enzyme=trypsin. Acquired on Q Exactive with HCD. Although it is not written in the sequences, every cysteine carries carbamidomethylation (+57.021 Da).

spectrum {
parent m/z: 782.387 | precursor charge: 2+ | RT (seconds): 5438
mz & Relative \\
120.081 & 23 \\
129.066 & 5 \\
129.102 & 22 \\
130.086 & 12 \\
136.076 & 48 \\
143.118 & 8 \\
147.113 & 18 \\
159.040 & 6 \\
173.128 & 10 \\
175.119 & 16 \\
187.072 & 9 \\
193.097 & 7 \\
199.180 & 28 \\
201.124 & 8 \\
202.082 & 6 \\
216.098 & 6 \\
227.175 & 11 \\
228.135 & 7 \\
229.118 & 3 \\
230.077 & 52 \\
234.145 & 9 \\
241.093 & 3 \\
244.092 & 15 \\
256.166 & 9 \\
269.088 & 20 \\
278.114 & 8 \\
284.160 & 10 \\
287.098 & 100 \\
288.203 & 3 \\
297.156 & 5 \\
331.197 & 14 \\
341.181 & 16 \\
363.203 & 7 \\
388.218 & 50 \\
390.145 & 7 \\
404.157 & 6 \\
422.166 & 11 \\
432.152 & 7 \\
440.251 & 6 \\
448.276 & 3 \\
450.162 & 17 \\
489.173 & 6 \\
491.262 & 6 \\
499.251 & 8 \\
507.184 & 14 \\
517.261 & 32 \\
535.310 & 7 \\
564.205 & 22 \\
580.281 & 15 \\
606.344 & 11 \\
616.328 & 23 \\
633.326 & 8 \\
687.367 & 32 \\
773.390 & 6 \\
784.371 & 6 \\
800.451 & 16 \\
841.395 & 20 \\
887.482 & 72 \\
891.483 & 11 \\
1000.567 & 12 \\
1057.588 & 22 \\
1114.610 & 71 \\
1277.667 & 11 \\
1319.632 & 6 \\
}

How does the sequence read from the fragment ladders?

Charge 2+ and m/z 782.387 put the neutral mass of the precursor at 1562.759 Da.

The y-ion series, read from the C-terminus, with a start of 19.018 (water plus a proton):
y1 147.113: +128.095 = K
y2 234.145: +87.032 = S
y3 331.197: +97.052 = P
y4 388.218: +57.021 = G
y5 517.261: +129.043 = E
y6 616.328: +99.067 = V
y7 687.367: +71.039 = A
y8 800.451: +113.084 = L/I
y9 887.482: +87.031 = S
y10 1000.567: +113.085 = L/I
y11 1057.588: +57.021 = G
y12 1114.610: +57.022 = G
y13 1277.667: +163.057 = Y
Interval from the last y ion to the full peptide (MH+): 286.10 = a gap, not read here

Beginning at a proton (1.007), read the b ions from the N-terminus:
b1 159.040: +158.033 = D with the terminal +43.01
b2 230.077: +71.037 = A
b3 287.098: +57.021 = G
b4 450.162: +163.064 = Y
b5 507.184: +57.022 = G
b6 564.205: +57.021 = G

Assigned peptide (+43.01)-DAGYGGISLAVEGPSK, theoretical mass 1562.758 Da. The steps do not tell L from I, so the letters chosen there are not shown by the ladders.

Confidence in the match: 0.85
Matched peaks: 147.11 y1 +K; 234.15 y2 +S; 331.20 y3 +P; 388.22 y4 +G; 517.26 y5 +E; 616.33 y6 +V; 687.37 y7 +A; 800.45 y8 +L; 887.48 y9 +S; 1000.57 y10 +I; 1057.59 y11 +G; 1114.61 y12 +G; 1277.67 y13 +Y; 159.04 b1 +(+43.01)-D; 230.08 b2 +A; 287.10 b3 +G; 450.16 b4 +Y; 507.18 b5 +G; 564.21 b6 +G; 129.10 y1-H2O; 130.09 y1-NH3; 499.25 y5-H2O; 269.09 b3-H2O; 432.15 b4-H2O; 489.17 b5-H2O; 202.08 a2; 422.17 a4; 129.07 internal AG; 173.13 internal IS-CO; 187.07 internal EG; 201.12 internal IS; 228.14 internal GGI; 229.12 internal VE; 278.11 internal GYG; 136.08 Imm-Y